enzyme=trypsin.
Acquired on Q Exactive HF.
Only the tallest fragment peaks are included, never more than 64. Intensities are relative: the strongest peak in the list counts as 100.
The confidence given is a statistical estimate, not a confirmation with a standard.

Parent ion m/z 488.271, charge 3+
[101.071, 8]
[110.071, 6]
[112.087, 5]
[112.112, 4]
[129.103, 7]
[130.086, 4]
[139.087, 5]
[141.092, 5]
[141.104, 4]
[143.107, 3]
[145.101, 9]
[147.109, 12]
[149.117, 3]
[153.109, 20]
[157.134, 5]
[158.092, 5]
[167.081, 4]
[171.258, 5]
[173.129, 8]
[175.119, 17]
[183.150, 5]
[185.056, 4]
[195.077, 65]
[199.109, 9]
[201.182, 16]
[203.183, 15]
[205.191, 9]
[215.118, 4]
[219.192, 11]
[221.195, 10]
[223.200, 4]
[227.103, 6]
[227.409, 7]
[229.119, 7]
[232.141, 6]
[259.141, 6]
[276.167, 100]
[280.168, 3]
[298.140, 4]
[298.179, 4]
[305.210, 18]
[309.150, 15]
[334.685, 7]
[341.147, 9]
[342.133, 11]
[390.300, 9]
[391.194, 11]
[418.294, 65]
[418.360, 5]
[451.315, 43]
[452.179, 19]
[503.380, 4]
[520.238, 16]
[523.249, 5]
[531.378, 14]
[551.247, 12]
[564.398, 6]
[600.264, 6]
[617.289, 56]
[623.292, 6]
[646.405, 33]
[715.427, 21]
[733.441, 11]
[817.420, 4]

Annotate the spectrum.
{"y1 +R": 175.119, "y2 +T": 276.167, "y3 +D": 391.194, "y4 +E": 520.238, "y5 +P": 617.289, "y5^2": 309.150, "b1 +(itraq8)-L": 418.294, "b2 +L": 531.378, "b3 +D": 646.405, "b4 +S": 733.441, "y1-NH3": 158.092, "y2-NH3": 259.141, "y5-NH3": 600.264, "b4-H2O": 715.427, "a1": 390.300, "a2": 503.380, "PE-CO internal": 199.109, "PE internal": 227.103, "LD internal": 229.119, "PED internal": 342.133, "imm. R-NH3": 112.087, "whole tag": 305.210}

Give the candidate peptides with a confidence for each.
(itraq8)-LLDSLPEDTR 0.99